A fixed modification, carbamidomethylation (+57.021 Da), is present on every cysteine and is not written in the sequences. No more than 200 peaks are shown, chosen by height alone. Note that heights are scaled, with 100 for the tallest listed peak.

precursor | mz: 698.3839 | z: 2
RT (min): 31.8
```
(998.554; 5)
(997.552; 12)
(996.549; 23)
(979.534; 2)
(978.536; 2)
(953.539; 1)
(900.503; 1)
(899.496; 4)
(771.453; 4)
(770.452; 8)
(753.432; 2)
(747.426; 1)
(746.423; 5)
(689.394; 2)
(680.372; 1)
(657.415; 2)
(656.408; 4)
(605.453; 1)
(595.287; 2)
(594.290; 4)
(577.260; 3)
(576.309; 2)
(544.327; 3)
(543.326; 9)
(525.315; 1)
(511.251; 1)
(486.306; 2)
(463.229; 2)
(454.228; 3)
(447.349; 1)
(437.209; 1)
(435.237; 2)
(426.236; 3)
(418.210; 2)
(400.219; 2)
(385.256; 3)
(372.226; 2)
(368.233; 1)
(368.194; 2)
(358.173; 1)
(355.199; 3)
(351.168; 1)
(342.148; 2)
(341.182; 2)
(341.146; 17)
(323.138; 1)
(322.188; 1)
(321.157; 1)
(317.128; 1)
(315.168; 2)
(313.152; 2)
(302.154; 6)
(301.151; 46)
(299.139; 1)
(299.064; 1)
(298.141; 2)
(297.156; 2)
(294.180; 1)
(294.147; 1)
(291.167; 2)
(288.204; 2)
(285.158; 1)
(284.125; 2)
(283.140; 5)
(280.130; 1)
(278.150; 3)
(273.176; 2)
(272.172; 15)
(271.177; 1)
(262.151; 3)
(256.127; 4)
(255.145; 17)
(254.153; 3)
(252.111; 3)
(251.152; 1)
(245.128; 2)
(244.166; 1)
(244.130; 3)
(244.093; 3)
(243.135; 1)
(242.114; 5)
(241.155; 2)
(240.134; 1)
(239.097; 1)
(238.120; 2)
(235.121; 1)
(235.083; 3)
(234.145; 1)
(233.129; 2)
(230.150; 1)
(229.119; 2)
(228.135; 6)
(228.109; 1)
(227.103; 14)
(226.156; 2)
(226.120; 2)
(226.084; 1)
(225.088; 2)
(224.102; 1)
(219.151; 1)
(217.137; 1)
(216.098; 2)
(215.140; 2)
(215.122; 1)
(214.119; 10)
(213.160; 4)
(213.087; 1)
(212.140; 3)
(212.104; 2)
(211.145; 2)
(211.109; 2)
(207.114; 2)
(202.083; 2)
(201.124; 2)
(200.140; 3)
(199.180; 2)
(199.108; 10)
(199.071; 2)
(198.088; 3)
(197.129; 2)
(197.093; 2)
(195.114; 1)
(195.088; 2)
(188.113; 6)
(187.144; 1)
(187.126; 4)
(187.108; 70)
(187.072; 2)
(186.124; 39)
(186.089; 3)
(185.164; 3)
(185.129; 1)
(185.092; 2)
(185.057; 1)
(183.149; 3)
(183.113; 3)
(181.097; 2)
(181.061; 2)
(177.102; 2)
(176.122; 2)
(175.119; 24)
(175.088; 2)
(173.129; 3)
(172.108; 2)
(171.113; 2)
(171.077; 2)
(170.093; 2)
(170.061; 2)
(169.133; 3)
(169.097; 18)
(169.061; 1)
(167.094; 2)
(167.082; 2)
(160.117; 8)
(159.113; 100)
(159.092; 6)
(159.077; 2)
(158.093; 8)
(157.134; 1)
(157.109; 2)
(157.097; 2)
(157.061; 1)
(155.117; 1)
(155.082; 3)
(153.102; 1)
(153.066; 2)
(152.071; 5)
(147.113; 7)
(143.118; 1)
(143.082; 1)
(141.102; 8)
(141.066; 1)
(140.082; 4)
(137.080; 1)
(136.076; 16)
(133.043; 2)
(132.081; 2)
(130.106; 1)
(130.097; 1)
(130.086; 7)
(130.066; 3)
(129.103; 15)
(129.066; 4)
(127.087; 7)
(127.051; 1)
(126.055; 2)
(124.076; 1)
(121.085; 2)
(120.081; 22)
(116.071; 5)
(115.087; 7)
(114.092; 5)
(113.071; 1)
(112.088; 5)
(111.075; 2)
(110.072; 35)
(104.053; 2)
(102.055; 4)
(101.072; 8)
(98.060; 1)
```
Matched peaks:
m/z 175.119: y1
m/z 272.172: y2
m/z 385.256: y3
m/z 486.306: y4
m/z 543.326: y5
m/z 656.408: y6
m/z 770.452: y7
m/z 899.496: y8
m/z 996.549: y9
m/z 187.108: b2
m/z 301.151: b3
m/z 400.219: b4
m/z 157.109: y1-H2O
m/z 158.093: y1-NH3
m/z 255.145: y2-NH3
m/z 368.233: y3-NH3
m/z 525.315: y5-H2O
m/z 753.432: y7-NH3
m/z 978.536: y9-H2O
m/z 169.097: b2-H2O
m/z 283.140: b3-H2O
m/z 284.125: b3-NH3
m/z 159.113: a2
m/z 372.226: a4
m/z 141.066: internal-GT-H2O
m/z 143.118: internal-LG-CO
m/z 159.077: internal-GT
m/z 169.133: internal-VP-CO
m/z 171.113: internal-LG
m/z 183.149: internal-LP-CO
m/z 186.124: internal-VN-CO
m/z 187.144: internal-TL-CO
m/z 197.129: internal-VP
m/z 199.108: internal-PE-CO
m/z 200.140: internal-NL-CO
m/z 211.145: internal-LP
m/z 214.119: internal-VN
m/z 215.140: internal-TL
m/z 216.098: internal-EN-CO
m/z 226.084: internal-EN-H2O
m/z 227.103: internal-PE
m/z 228.135: internal-NL
m/z 244.093: internal-EN
m/z 285.158: internal-NLG
m/z 323.138: internal-PEN-H2O
m/z 341.146: internal-PEN
m/z 454.228: internal-PENL
m/z 511.251: internal-PENLG
m/z 102.055: imm E
m/z 112.088: imm R-NH3
m/z 160.117: a2 iso1
m/z 176.122: y1 iso1
m/z 187.126: internal-VN-CO iso1
m/z 188.113: b2 iso1
m/z 215.122: internal-VN iso1
m/z 273.176: y2 iso1
m/z 302.154: b3 iso1
m/z 342.148: internal-PEN iso1
m/z 544.327: y5 iso1
m/z 657.415: y6 iso1
m/z 771.453: y7 iso1
m/z 900.503: y8 iso1
m/z 979.534: y9-H2O iso1
m/z 997.552: y9 iso1
m/z 998.554: y9 iso2
Best match: SVNVPENLGTLPR
Reliability: 99%
Modified residues: none; Molecular formula: C60H102N18O20; Mass error: +1.1 ppm; Share of listed intensity explained: 60%; Cleavages seen: 11 of 12

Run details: Species: Homo sapiens. The study asks whether protein cargo in exosomes stays ubiquitylated, by profiling the proteome and ubiquitylation sites of human urinary exosomes. Exosome proteins were fractionated and analysed as a total proteome. Ubiquitin-remnant peptides were enriched by immunoprecipitation to map ubiquitylation sites and linkage types. The sample: material: urinary exosomes. Fragmentation was carried out by HCD.